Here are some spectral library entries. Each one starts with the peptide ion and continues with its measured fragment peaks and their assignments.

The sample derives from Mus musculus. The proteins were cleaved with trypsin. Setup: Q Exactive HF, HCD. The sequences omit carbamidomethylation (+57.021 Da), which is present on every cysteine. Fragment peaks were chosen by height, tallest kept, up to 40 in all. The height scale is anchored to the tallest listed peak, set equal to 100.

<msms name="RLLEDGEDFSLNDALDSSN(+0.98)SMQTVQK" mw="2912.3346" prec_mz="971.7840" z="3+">
<x>101.071 110.071 120.081 129.102 130.086 136.075 147.113 173.128 187.071 200.139 212.102 223.155 226.118 226.154 228.134 230.077 244.165 251.150 257.160 258.145 275.170 301.113 301.186 343.160 374.239 475.287 512.318 627.345 734.381 813.402 821.416 928.435 936.445 1023.478 1075.503 1110.505 1144.522 1162.536 1225.532 1275.619</x>
<RelativeIntensity>17 60 64 100 15 22 23 11 10 12 13 13 13 14 13 15 29 16 13 21 20 16 29 10 10 22 14 20 12 10 15 45 25 17 30 24 24 21 31 14</RelativeIntensity>
<annotation>"imm. Q" "" "imm. F" "y1-H2O" "y1-NH3" "" "y1" "" "GE internal" "LN-CO internal" "" "" "" "" "LN internal" "ND internal" "" "" "y2-H2O" "y2-NH3" "y2" "NDA internal" "" "LND internal" "y3" "y4" "b4" "b5" "y6" "b7" "y7" "b8" "y8" "y9" "b9" "y10" "b10-H2O" "b10" "y11" "b11"</annotation>
</msms>
Reliability: 98%

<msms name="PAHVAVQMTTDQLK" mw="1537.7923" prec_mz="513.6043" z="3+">
<x>101.071 104.053 110.071 120.081 129.102 130.086 131.070 131.118 136.076 143.118 147.112 149.081 175.119 180.102 181.097 182.587 197.128 199.108 214.484 214.499 214.509 216.097 225.123 227.102 242.150 306.156 476.259 503.282 555.278 575.329 604.329 628.378 703.389 705.377 757.417 783.395 784.390 836.415 857.379 894.422</x>
<RelativeIntensity>56 44 68 58 100 40 43 56 74 23 59 20 44 23 17 15 21 19 26 25 19 15 22 23 20 31 60 17 18 41 23 20 17 22 30 23 25 22 24 18</RelativeIntensity>
<annotation>"imm. Q" "imm. M" "imm. H" "" "y1-H2O" "y1-NH3" "" "" "" "" "y1" "" "" "" "" "" "" "" "" "" "" "" "" "" "" "b3" "b5" "y4" "" "b6" "y5" "" "b7" "y6" "" "" "" "y7" "" ""</annotation>
</msms>
Reliability: 99%

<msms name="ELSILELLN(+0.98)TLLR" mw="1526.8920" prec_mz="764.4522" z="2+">
<x>120.081 129.102 136.076 155.117 173.128 175.119 197.128 201.123 209.128 213.605 213.617 215.138 225.123 227.175 243.134 283.140 294.144 296.197 312.155 330.164 356.217 379.232 397.243 407.227 425.239 436.253 443.250 458.307 502.333 538.321 555.326 583.323 617.360 704.374 730.443 843.527 917.481 972.568 1085.662 1285.767</x>
<RelativeIntensity>61 12 18 8 21 41 15 21 12 10 19 60 17 9 50 11 23 11 59 26 12 13 14 9 39 11 13 11 100 16 9 14 68 15 57 32 10 59 55 19</RelativeIntensity>
<annotation>"" "" "" "" "LS-CO internal" "y1" "" "LS internal" "" "" "" "a2" "b2-H2O" "IL internal" "b2" "" "" "" "b3-H2O" "b3" "ILE internal" "" "" "" "b4-H2O" "" "b4" "" "y4" "b5-H2O" "" "" "y5" "" "y6" "y7" "" "y8" "y9" "y11"</annotation>
</msms>
Reliability: 99%